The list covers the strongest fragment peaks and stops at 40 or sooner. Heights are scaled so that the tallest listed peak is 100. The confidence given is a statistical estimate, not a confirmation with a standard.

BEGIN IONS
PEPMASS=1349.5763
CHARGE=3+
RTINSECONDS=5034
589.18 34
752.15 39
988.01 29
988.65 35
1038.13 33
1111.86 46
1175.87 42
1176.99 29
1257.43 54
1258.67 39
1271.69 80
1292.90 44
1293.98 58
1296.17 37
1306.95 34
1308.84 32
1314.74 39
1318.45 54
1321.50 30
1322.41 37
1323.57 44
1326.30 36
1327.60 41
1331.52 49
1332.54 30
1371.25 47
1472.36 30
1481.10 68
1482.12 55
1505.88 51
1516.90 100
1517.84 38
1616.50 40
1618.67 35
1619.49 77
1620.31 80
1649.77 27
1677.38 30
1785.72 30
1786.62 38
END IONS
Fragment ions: [(589.18, "y5"), (752.15, "y6"), (1327.60, "y11"), (988.65, "y17++"), (1038.13, "y18++"), (1111.86, "y19++"), (1175.87, "y20++"), (1257.43, "y21++"), (1292.90, "y22++"), (1505.88, "y25++"), (1619.49, "y28++"), (1785.72, "y31++"), (1271.69, "y33+++")]
Proposed peptide: SFNEGC(+57.02)DGGLM(+15.99)DYAYEFVVQNHGIDTEDDYPFLGR - 90%
PTMs: carbamidomethylation on C6 and oxidation on M11
Chemical formula: C177H248N44O62S2
Explained intensity: 34%
Observed mass: 4045.707 Da
Order not fixed by the main ion series: S1-F2, N3-E4, G5-D7, G8-L10, M11-Y13, V19-I24, D25-D29, P31-R35

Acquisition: Peptides were produced with trypsin as the protease. Fragmentation mode: CID. Fragment tolerance: 0.5 m/z.